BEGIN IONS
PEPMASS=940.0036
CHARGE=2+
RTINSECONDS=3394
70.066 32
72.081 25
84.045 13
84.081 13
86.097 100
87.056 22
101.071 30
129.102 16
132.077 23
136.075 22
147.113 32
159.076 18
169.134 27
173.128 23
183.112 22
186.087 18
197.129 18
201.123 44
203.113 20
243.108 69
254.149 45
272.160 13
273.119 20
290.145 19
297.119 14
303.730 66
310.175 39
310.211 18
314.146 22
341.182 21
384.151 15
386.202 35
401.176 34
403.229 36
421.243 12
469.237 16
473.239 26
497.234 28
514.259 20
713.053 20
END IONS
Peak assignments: 147.113: y1 +K; 310.175: y2 +Y; 473.239: y3 +Y; 201.123: b2 +LS; 272.160: b3 +A; 386.202: b4 +N; 514.259: b5 +Q; 129.102: y1-H2O; 183.112: b2-H2O; 254.149: b3-H2O; 497.234: b5-NH3; 173.128: a2; 159.076: int. SA; 169.134: int. PV-CO; 186.087: int. AN; 197.129: int. PV; 243.108: int. NQ; 273.119: int. SAN; 310.211: int. PVL; 314.146: int. ANQ; 401.176: int. SANQ; 70.066: immonium P; 72.081: immonium V; 84.045: immonium Q-NH3; 84.081: immonium K-NH3; 86.097: immonium L/I; 87.056: immonium N; 101.071: immonium Q; 136.075: immonium Y
Sequences that fit:
  LSANQPVLLQQDVYYK (90%)
Modified residues: none; Calculated monoisotopic mass: 1877.9887 Da; Precursor error: +2.1 ppm; From protein: Uridine kinase (udk, A0ABM9MZ21); Residues: 29-44; Species: Fructobacillus tropaeoli; Neutral mass: 1877.993 Da; Stretches of unproven order: L1-S2, P6-V13

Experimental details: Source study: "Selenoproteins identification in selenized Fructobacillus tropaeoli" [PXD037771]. The sample originates from Fructobacillus tropaeoli. The sample: strain: CRL 2034; material: cell-free extract; medium: MRSf; time: 24 h growth; extract: size-exclusion chromatography selenium peak fraction, trypsin digest. The digest was prepared with trypsin. Fragmentation by HCD; spectra measured on Q Exactive HF.